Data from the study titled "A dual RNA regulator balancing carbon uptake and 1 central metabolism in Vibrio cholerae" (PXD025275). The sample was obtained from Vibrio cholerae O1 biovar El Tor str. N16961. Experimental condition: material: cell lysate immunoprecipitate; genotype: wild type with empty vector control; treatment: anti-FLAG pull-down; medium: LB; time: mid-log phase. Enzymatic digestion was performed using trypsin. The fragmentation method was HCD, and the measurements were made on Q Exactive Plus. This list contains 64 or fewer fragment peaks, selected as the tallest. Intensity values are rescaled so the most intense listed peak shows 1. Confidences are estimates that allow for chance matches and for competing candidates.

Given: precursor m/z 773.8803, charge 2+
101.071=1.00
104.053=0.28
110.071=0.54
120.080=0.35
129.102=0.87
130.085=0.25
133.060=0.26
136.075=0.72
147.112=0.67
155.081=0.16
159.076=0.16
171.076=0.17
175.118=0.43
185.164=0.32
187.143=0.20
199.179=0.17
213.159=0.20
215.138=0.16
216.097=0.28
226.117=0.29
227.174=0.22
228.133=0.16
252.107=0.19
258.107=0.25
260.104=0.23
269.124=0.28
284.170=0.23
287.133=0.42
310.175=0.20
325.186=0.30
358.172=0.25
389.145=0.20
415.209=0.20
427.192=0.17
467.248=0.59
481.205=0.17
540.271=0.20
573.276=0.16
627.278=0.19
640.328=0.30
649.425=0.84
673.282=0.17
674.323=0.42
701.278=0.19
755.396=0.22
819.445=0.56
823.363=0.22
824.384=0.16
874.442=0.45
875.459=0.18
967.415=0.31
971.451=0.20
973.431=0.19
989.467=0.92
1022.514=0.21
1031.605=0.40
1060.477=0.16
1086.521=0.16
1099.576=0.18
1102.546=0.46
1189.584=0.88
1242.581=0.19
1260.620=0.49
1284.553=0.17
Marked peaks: y1 +K at 147.112, y2 +H at 284.170, y3 +M at 415.209, y5 +SA at 573.276, y6 +T at 674.323, y8 +TV at 874.442, y9 +D at 989.467, y10 +I at 1102.546, y11 +S at 1189.584, y12 +A at 1260.620, b2 +AS at 159.076, b3 +Q at 287.133, b4 +A at 358.172, y1-H2O at 129.102, y1-NH3 at 130.085, y9-H2O at 971.451, b3-H2O at 269.124, b5-H2O at 427.192, b6-H2O at 540.271, Imm-Q at 101.071, Imm-M at 104.053, Imm-H at 110.071
Proposed peptides:
#1 ASQASIDTVTSAMHK, 0.99
Mods: none; Molecular formula: C63H107N19O24S; Theoretical neutral mass: 1545.7457 Da; Matched intensity: 46%; From protein: Transcriptional regulator, LacI family (VC_2337, Q9KPM9); Residues: 28-42; Species: Vibrio cholerae; Neutral mass: 1545.746 Da